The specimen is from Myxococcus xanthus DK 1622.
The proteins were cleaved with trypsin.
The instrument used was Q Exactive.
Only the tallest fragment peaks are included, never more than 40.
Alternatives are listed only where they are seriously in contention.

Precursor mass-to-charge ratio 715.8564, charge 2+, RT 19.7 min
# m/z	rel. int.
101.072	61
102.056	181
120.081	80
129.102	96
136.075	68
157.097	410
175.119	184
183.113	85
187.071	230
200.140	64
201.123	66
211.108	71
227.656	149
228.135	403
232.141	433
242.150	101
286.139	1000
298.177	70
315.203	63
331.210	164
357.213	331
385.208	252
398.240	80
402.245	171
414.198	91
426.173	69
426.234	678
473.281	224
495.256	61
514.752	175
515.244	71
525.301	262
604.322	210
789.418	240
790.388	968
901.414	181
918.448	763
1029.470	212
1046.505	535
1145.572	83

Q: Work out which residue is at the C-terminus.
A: It is arginine (R).

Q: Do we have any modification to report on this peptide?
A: Modifications to report: none.

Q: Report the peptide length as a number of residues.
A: 14 residues in total.

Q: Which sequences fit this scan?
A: VGEVQQGEMAAVGR
Posterior probability: 99%

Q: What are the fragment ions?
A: 286.139 = b3; 790.388 = y8; 918.448 = y9; 1046.505 = y10; 232.141 = y2; 157.097 = b2; 228.135 = int VQ; 357.213 = a4; 385.208 = b4; 187.071 = int GE; 473.281 = y5; 1029.470 = b10; 604.322 = y6; 175.119 = y1; 102.056 = Imm-E; 901.414 = y9-NH3; 514.752 = y10-H2O^2; 402.245 = y4; 331.210 = y3; 242.150 = int AAV; 129.102 = a2; 414.198 = int GEVQ; 1145.572 = y11; 515.244 = y10-NH3^2; 200.140 = int VQ-CO; 495.256 = b5-H2O; 101.072 = Imm-Q

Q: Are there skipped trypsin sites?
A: It has none.

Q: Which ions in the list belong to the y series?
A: y1, y2, y3, y4, y5, y6, y8, y9, y10 and y11.

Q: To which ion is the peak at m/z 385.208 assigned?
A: Peak m/z 385.208 -> b4: the first 4 residues (VGEV), charge 1+.